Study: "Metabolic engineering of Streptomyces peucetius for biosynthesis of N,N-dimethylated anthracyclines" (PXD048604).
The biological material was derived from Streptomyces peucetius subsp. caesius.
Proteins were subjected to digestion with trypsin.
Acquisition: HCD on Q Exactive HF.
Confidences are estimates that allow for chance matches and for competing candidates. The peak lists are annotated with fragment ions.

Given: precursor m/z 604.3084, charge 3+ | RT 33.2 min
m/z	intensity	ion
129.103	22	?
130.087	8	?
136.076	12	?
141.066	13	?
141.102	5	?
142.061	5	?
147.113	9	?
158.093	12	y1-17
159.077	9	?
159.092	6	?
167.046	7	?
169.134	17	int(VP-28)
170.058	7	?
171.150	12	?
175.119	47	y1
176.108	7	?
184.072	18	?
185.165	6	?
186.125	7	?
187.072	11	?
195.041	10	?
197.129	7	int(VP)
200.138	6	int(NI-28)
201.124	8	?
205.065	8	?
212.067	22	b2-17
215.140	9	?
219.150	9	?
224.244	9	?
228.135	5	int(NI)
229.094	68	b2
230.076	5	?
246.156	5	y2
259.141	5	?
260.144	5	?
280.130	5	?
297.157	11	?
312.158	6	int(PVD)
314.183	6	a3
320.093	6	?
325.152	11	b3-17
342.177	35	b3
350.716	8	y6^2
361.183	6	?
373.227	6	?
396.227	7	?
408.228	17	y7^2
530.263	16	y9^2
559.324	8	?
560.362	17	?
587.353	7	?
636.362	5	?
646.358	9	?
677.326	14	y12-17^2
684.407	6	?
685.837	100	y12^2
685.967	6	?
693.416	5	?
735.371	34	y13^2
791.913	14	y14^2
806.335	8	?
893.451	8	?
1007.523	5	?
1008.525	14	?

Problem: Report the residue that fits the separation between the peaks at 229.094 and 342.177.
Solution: The spacing of 113.083 matches leucine or isoleucine (L/I), whose residue mass is 113.084.

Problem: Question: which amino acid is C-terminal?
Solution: Arginine (R).

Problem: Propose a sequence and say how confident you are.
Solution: NNIVPVDEDDRNAIAR (confidence 0.99)

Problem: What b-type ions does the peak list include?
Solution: b2 and b3.

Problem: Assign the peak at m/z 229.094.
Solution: m/z 229.094 represents b2, namely the first 2 residues (NN), charge 1+.